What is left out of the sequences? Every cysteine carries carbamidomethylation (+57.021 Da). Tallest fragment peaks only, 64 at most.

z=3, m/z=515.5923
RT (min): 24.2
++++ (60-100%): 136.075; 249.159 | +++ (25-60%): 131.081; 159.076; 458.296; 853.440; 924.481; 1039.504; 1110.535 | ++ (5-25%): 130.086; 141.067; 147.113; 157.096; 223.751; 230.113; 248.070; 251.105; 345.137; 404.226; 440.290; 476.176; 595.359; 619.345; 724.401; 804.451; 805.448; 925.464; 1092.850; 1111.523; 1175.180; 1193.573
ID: LYSAADAEEHPTIK
ID confidence: 0.99
Modifications: none | Elemental formula: C68H105N17O24 | Bonds covered: 8 of 13 | From protein: Origin recognition complex subunit 3 (ORC3, P54790) | Measured neutral mass: 1543.755 Da
Identified fragments: 130.086 is y1-NH3; 131.081 is int SA-CO; 136.075 is Y immonium; 141.067 is int SA-H2O; 147.113 is y1; 159.076 is int SA; 230.113 is int SAA; 249.159 is a2; 345.137 is int SAAD; 440.290 is y4-H2O; 458.296 is y4; 595.359 is y5; 724.401 is y6; 853.440 is y7; 924.481 is y8; 1039.504 is y9; 1110.535 is y10

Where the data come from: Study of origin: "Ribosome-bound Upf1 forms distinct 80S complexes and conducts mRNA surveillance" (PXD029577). The sample derives from Saccharomyces cerevisiae. Sample details: method: Orbitrap Fusion Lumos, C-terminal FLAG tag dataset. enzyme=trypsin.